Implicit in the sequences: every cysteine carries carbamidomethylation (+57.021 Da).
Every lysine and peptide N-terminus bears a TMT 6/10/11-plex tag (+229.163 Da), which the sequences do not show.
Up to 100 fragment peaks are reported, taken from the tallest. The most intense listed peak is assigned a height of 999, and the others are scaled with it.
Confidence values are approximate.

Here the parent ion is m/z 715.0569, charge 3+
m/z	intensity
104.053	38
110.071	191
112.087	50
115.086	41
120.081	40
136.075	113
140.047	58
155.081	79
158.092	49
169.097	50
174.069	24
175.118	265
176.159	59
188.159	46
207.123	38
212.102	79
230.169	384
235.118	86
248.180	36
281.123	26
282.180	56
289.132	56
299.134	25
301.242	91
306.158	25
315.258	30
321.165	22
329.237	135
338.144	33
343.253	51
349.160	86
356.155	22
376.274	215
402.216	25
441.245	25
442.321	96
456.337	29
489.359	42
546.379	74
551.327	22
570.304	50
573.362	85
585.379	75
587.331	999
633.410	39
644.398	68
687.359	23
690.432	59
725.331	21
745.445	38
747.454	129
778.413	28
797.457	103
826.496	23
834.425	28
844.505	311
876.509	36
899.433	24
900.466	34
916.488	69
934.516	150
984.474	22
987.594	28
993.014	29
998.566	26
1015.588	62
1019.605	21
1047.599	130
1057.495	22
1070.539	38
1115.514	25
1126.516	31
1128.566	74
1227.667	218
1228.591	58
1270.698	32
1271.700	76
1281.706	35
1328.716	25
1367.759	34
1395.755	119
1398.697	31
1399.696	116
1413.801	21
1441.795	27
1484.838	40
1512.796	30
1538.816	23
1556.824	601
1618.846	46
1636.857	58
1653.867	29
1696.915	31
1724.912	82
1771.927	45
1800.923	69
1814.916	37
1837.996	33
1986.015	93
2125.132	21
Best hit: VLMATNRPDTLDPALMR 0.99
Chemical formula: C89[13C]4H160N25[15N]O27S2
Error: -0.2 ppm
Intensity explained: 51%
Bonds covered: 14 of 16
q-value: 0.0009
Protein's organism: Nematostella vectensis
Residues whose order the peaks leave open: N6-R7, P8-D9
Identified fragments:
175.118	y1
306.158	y2
587.331	y5
916.488	y8
1128.566	y10
1814.916	y16
329.237	b1
442.321	b2
573.362	b3
644.398	b4
745.445	b5
1015.588	b7
1227.667	b9
1328.716	b10
1441.795	b11
1556.824	b12
1653.867	b13
1724.912	b14
1837.996	b15
158.092	y1-NH3
289.132	y2-NH3
402.216	y3-NH3
570.304	y5-NH3
998.566	b7-NH3
1538.816	b12-H2O
1636.857	b13-NH3
301.242	a1
987.594	a7
1413.801	a11
1696.915	a14
169.097	PA internal
282.180	PAL internal
104.053	immonium M
112.087	immonium R-NH3
230.169	tag ion

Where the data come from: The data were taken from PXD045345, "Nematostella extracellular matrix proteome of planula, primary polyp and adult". The sample material stems from Nematostella vectensis. Conditions of this sample: material: decellularized mesoglea (extracellular matrix). Proteins were subjected to digestion with trypsin. Mass spectrometer: Q Exactive.